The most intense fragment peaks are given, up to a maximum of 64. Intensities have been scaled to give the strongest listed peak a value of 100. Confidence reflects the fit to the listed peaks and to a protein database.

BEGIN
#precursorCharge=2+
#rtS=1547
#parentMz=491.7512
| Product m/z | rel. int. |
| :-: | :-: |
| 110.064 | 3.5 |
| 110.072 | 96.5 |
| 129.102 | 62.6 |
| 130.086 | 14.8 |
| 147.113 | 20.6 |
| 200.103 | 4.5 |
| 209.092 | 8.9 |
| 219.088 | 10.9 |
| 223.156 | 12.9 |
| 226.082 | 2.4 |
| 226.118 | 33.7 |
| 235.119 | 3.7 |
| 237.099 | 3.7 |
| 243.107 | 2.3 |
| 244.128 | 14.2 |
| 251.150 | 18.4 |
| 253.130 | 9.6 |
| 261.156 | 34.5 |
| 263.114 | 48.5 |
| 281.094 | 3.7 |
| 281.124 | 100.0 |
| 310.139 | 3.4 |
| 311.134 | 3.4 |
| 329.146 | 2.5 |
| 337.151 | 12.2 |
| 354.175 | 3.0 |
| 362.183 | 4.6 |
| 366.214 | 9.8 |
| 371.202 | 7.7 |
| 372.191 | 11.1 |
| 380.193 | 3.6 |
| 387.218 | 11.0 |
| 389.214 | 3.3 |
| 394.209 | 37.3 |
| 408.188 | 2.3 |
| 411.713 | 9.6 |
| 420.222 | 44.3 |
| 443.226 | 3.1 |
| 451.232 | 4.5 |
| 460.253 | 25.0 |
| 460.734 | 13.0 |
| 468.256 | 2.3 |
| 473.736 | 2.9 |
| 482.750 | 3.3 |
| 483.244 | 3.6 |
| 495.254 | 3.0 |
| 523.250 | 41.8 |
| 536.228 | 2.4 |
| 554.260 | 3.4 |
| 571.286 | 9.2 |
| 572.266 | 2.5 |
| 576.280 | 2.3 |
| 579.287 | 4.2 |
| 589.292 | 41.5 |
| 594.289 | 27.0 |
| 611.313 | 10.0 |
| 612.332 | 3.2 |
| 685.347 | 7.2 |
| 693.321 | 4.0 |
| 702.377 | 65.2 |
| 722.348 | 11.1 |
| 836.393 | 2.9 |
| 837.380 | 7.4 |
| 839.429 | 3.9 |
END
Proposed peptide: (+42.01)-THLEAQNK
Confidence: possible
Other candidates: (+42.01)-THIEAQNK (possible)
Explained peaks (top candidate):
281.12	b2
110.07	immonium H
702.38	y6
129.10	y1-H2O
263.11	b2-H2O
420.22	y7^2+
523.25	b4
589.29	y5
394.21	b3
261.16	y2
594.29	b5
460.25	y4
147.11	y1
251.15	int HL
130.09	y1-NH3
244.13	y2-NH3
223.16	int HL-CO
372.19	y3-NH3
722.35	b6
366.21	a3
411.71	y7-NH3^2+
253.13	a2
571.29	y5-H2O
371.20	y3-H2O
685.35	y6-NH3
362.18	int HLE-H2O
451.23	int HLEA
200.10	int AQ
839.43	y7
380.19	int HLE
483.24	precursor-NH3^2+
311.13	int EAQ-H2O
389.21	y3
482.75	precursor-H2O^2+
443.23	y4-NH3
495.25	a4
836.39	b7
572.27	y5-NH3
329.15	int EAQ
243.11	int QN
576.28	b5-H2O

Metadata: Sample source (organism): Homo sapiens. Fragmentation: HCD.